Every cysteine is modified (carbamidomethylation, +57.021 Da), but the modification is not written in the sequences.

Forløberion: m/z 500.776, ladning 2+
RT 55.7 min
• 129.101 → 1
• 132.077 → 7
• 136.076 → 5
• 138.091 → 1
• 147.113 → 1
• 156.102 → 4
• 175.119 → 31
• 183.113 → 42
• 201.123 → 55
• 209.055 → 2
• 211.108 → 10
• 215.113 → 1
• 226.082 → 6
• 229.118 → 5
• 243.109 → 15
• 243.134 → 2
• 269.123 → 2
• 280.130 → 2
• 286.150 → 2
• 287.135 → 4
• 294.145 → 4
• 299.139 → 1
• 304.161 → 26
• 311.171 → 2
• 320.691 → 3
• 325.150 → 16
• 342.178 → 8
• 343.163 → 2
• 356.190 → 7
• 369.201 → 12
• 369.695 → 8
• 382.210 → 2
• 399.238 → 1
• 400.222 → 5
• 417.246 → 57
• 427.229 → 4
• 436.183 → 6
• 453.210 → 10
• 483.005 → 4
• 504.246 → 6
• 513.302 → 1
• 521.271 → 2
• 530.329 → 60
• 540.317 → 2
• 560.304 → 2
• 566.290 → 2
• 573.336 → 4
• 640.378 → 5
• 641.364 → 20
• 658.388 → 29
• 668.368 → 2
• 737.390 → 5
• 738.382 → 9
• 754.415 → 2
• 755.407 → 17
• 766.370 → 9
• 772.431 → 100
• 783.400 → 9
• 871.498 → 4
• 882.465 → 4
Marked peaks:
mz,ion
175.119,y1
304.161,y2
417.246,y3
530.329,y4
658.388,y5
772.431,y6
871.498,y7
229.118,b2
343.163,b3
286.150,y2-H2O
287.135,y2-NH3
399.238,y3-H2O
400.222,y3-NH3
513.302,y4-NH3
640.378,y5-H2O
641.364,y5-NH3
320.691,y5-H2O²⁺
754.415,y6-H2O
755.407,y6-NH3
211.108,b2-H2O
325.150,b3-H2O
453.210,b4-H2O
566.290,b5-H2O
201.123,a2
215.113,int NQ-CO
243.109,int NQ
243.134,int LE
342.178,int VNQ
356.190,int NQL
Rank 1: EVNQLLER
Certainty: secure
Formula: C42H73N13O15 | Calculated mass: 999.5349 Da | Explained intensity: 75% | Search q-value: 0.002 | Precursor neutral mass: 999.537 Da | Termini: one end was not made by the enzyme

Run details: Sample origin: Homo sapiens. Conditions of this sample: strain: HepG2; material: cell lysate; extract: anti-Flag pull-down; time: 24 h after adenovirus. Digestion of the proteins employed trypsin. Spectra were recorded on Orbitrap Fusion using HCD fragmentation.